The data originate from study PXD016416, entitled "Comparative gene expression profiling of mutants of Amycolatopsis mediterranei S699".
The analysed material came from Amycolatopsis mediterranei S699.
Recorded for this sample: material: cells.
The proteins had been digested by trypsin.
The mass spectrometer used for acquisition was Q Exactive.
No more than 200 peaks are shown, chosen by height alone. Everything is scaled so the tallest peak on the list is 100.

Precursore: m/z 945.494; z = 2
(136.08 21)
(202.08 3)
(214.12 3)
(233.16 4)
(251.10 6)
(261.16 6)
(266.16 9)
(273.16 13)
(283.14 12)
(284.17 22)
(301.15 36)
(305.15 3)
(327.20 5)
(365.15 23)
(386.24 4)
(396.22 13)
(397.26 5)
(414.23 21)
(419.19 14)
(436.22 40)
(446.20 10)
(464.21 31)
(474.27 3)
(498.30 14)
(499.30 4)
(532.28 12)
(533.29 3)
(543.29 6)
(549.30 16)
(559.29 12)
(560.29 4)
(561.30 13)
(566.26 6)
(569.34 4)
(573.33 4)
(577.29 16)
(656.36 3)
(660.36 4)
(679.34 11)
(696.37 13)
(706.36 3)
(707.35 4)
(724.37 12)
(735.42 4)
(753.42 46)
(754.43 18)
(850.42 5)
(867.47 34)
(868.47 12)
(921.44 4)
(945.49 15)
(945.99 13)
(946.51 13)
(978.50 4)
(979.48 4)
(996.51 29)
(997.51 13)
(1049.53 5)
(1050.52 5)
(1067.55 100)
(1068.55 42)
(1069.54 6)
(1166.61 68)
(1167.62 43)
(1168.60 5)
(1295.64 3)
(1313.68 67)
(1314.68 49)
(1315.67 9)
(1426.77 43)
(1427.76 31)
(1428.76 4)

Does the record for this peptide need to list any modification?
No, nothing to report.

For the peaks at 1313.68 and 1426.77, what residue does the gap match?
Peak-to-peak difference 113.09; matches leucine or isoleucine (L/I), residue mass 113.08.

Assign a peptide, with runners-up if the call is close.
YSGGVLFVAENPSATLHK
Estimated confidence: firm

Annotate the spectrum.
* 136.08 = Imm-Y
* 202.08 = int(SGG)
* 214.12 = int(GGV)
* 233.16 = int(LF-28)
* 251.10 = b2
* 261.16 = int(LF)
* 266.16 = y2-18
* 284.17 = y2
* 301.15 = int(SGGV)
* 327.20 = int(GGVL)
* 365.15 = b4
* 397.26 = y3
* 436.22 = a5
* 446.20 = b5-18
* 464.21 = b5
* 498.30 = y4
* 499.30 = y4 13C
* 549.30 = a6
* 559.29 = b6-18
* 560.29 = b6-18 13C
* 569.34 = y5
* 577.29 = b6
* 696.37 = a7
* 706.36 = b7-18
* 724.37 = b7
* 735.42 = y7-18
* 753.42 = y7
* 754.43 = y7 13C
* 867.47 = y8
* 868.47 = y8 13C
* 945.49 = parent(2+)
* 945.99 = parent(2+) 13C
* 978.50 = y9-18
* 979.48 = y9-17
* 996.51 = y9
* 997.51 = y9 13C
* 1049.53 = y10-18
* 1050.52 = y10-17
* 1067.55 = y10
* 1068.55 = y10 13C
* 1166.61 = y11
* 1167.62 = y11 13C
* 1313.68 = y12
* 1314.68 = y12 13C
* 1426.77 = y13

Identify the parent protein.
Proteasome subunit alpha (prcA, A0A9R0NZH2), residues 35 to 52.

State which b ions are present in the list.
b2, b4, b5, b6 and b7.

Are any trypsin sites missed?
No.

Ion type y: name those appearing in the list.
y2, y3, y4, y5, y7, y8, y9, y10, y11, y12 and y13.